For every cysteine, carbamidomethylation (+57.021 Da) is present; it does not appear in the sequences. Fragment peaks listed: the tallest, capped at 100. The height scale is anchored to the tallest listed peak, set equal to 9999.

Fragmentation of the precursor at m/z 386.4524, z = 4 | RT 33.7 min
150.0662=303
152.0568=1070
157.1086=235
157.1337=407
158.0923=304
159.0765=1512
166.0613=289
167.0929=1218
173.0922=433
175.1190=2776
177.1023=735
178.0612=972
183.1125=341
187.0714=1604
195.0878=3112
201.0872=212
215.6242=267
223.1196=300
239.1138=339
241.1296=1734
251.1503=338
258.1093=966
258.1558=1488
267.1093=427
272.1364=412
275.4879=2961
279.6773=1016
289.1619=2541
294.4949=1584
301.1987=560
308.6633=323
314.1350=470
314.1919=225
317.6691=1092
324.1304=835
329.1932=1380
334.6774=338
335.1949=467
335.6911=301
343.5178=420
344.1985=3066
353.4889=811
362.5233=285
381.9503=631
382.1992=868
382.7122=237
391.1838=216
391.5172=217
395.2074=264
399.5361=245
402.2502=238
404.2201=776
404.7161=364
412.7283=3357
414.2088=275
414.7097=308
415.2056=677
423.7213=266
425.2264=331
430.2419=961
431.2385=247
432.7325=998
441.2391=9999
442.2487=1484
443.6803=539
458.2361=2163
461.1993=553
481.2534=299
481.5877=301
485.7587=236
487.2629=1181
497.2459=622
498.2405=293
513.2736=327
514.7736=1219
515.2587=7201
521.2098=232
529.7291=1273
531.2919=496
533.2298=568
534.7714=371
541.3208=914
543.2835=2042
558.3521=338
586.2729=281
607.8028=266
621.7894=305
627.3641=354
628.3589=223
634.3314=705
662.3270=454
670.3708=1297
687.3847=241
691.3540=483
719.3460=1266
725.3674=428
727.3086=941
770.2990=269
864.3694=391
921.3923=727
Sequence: TRAEGFGHEVQRR (99%)
Modified residues: none
Precursor error: -0.4 ppm
Explained intensity: 72%
From protein: Glutamyl-tRNA(Gln) amidotransferase subunit A (gatA, Q5LP80)
Taxon: Ruegeria pomeroyi
Ion assignments:
y7²⁺: 441.24
b5: 515.26
y6²⁺: 412.73
internal-GH: 195.09
y5²⁺: 344.20
y6³⁺: 275.49
y1: 175.12
b4: 458.24
y9²⁺: 543.28
b2-NH3: 241.13
internal-EG: 187.07
y7³⁺: 294.49
internal-EG-CO: 159.08
b2: 258.16
y3-NH3: 442.25
b3: 329.19
b7: 719.35
y8²⁺: 514.77
internal-GH-CO: 167.09
a5: 487.26
y4²⁺: 279.68
internal-AEG: 258.11
a4: 430.24
y4-NH3: 541.32
prec-NH3⁴⁺: 382.20
internal-GHE: 324.13
a6: 634.33
prec-H2O⁴⁺: 381.95
b5-H2O: 497.25
a3: 301.20
a7: 691.35
y5-H2O²⁺: 335.19
b6: 662.33
internal-AE-CO: 173.09
internal-HE: 267.11
y8³⁺: 343.52
y9-NH3²⁺: 534.77
internal-HE-CO: 239.11
y4: 558.35
y1-NH3: 158.09
y12³⁺ M+1: 481.59
y12³⁺: 481.25
y9³⁺: 362.52
internal-RAEG: 414.21
y10²⁺: 607.80
y5: 687.38
y1-H2O: 157.11
y2-NH3: 314.19
internal-AE: 201.09

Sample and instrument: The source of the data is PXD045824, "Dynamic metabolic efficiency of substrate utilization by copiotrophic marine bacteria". The study's record names Alteromonas macleodii and Ruegeria pomeroyi DSS-3. The sample: strain: DSS-3; material: cells; medium: glucose + acetate. Proteins were proteolysed with trypsin. Acquired on Orbitrap Fusion.